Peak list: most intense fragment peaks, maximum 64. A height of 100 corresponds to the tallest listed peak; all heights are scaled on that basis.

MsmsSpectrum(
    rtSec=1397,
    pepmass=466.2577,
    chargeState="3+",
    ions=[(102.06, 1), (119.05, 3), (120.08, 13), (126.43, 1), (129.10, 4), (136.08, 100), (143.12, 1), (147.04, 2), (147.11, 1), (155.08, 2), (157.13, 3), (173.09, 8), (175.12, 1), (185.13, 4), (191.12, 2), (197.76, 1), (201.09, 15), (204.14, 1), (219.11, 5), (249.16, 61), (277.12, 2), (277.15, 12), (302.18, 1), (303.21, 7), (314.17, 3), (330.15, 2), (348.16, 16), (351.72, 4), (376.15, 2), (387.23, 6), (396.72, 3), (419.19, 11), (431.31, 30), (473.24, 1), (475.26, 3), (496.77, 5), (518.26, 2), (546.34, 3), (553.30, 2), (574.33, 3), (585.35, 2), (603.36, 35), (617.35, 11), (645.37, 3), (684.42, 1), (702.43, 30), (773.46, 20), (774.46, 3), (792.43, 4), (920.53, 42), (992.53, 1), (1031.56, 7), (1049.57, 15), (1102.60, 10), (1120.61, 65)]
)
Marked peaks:
ion	m/z
y1+ +K	147.11
y2+ +R	303.21
y3+ +K	431.31
y4+ +D	546.34
y5+ +G	603.36
y5++	302.18
y6+ +V	702.43
y6++	351.72
y7+ +A	773.46
y7++	387.23
y8+ +F	920.53
y9+ +E	1049.57
y10+ +A	1120.61
y11++ +L	617.35
b2+ +YL	277.15
y1-H2O+	129.10
y5-H2O+	585.35
y9-H2O+	1031.56
y10-H2O+	1102.60
a2+	249.16
internal LA-CO	157.13
internal AE-CO	173.09
internal LA	185.13
internal FA-CO	191.12
internal AE	201.09
internal FA	219.11
internal LAE	314.17
internal AEF-H2O	330.15
internal AEF	348.16
internal AEFA	419.19
immonium E	102.06
immonium F	120.08
immonium Y	136.08
Assignment: YLAEFAVGDKRK (high)
Mods: none; Molecular formula: C64H101N17O18; Theoretical neutral mass: 1395.7510 Da; Error: +0.2 ppm; Intensity explained: 92%; Cleavages seen: 11 of 11; Protein match: 14-3-3 domain-containing protein (SMACR_00625, A0A8S8ZRF9); Species: Sordaria macrospora; Neutral mass: 1395.751 Da

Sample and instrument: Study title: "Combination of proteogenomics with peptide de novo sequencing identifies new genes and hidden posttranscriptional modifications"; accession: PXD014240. Origin (species): Sordaria macrospora. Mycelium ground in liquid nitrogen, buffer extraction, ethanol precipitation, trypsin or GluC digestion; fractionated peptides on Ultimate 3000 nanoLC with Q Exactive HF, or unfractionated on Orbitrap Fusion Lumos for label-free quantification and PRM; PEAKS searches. Sample conditions: strain: R19027 (wild type); genotype: wild type; genome: PRJNA391581; material: mycelium; time: 7 days; medium: BMM liquid medium; method: trypsin digestion, pH 8. Protein digestion was performed with trypsin.